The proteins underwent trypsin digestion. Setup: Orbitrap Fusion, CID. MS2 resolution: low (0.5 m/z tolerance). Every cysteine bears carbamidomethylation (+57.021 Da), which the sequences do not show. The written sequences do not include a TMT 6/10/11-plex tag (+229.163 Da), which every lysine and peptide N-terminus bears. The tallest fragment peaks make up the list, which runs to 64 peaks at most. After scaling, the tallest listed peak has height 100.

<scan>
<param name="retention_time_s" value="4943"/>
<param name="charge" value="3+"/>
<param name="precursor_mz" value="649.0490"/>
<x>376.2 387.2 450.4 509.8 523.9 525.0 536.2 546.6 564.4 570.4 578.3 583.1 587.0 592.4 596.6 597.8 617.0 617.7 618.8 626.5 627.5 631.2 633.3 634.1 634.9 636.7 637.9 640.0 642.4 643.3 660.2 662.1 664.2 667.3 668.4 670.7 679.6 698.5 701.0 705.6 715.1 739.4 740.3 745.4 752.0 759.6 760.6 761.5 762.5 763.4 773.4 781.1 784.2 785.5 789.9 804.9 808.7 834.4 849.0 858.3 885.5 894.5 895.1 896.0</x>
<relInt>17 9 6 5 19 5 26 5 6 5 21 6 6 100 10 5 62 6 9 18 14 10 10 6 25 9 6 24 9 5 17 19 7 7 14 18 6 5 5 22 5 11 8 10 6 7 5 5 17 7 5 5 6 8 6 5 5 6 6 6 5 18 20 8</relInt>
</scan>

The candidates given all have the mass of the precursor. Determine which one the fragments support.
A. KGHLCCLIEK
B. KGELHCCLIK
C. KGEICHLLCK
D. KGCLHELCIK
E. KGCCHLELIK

Option C.

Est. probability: 95%
Ions assigned: y1 (376.2); y2 (536.2); y4 (762.5); y5(2+) (450.4); b3 (773.4); b3(2+) (387.2); b5(2+) (523.9); b6(2+) (592.4); b8(2+) (705.6); b9(2+) (785.5); b2-18 (626.5); b7-18(2+) (640.0); y4-17 or a3 (745.4); y4 iso1 (763.4)